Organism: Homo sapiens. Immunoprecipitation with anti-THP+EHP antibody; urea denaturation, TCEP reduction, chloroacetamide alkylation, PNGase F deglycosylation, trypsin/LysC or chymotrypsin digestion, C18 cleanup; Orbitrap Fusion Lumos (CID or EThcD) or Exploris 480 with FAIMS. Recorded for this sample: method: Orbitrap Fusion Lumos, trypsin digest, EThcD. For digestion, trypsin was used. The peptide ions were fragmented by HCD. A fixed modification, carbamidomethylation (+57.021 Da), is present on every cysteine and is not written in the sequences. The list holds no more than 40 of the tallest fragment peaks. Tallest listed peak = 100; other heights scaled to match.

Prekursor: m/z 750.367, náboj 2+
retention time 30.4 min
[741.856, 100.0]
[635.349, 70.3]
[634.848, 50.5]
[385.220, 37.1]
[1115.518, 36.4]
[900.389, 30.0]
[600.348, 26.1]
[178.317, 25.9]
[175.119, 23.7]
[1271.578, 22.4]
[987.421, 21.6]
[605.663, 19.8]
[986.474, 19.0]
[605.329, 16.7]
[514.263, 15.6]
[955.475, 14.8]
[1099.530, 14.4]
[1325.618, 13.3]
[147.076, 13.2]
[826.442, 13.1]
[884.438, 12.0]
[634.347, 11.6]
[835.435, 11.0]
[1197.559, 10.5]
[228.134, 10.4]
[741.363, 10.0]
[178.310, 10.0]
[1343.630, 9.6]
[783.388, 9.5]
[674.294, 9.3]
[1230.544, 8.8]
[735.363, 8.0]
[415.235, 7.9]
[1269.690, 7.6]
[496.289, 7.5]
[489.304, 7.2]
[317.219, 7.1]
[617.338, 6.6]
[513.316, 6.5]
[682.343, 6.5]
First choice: RLDQ[Deamidated]CPESPLQR
Assignment confidence: 99%
PTMs: deamidation on Q4
Monoisotopic mass: 1498.7198 Da
Protein: Keratinocyte proline-rich protein (KPRP, Q5T749)
Protein's organism: Homo sapiens
Observed mass: 1498.719 Da
Stretches of unproven order: P6-E7, P9-L10
Identified fragments:
175.119 y1
385.220 b3
496.289 y4-NH3
513.316 y4
514.263 b4
600.348 y5
674.294 b5
741.363 p-H2O(2+)
741.856 p-NH3(2+)
826.442 y7
900.389 b7
986.474 y8
987.421 b8
1115.518 y9
1197.559 b10
1230.544 y10
1325.618 b11
1343.630 y11